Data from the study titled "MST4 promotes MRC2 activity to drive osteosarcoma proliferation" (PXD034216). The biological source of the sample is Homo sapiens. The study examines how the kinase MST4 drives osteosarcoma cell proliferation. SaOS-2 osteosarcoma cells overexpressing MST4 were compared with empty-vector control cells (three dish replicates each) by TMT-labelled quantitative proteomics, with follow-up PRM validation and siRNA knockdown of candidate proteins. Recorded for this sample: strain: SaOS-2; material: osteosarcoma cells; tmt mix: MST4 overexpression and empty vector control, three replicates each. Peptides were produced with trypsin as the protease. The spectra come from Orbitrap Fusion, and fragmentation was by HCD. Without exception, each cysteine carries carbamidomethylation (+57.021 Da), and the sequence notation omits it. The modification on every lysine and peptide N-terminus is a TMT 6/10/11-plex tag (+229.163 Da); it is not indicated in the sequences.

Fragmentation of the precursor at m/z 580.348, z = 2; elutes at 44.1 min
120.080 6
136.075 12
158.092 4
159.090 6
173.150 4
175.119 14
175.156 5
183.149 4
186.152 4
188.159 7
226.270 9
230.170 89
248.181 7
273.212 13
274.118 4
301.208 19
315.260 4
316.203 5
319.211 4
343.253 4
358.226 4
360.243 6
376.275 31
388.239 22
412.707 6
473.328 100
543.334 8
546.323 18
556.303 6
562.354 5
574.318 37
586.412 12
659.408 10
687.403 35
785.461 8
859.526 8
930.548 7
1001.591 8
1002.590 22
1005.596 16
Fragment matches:
* 158.092 = y1-17
* 175.119 = y1
* 230.170 = tag ion
* 315.260 = a1
* 343.253 = b1
* 543.334 = b3
* 785.461 = b5
Peptide: LAELELSR [uncertain]; or LEALESLR [uncertain]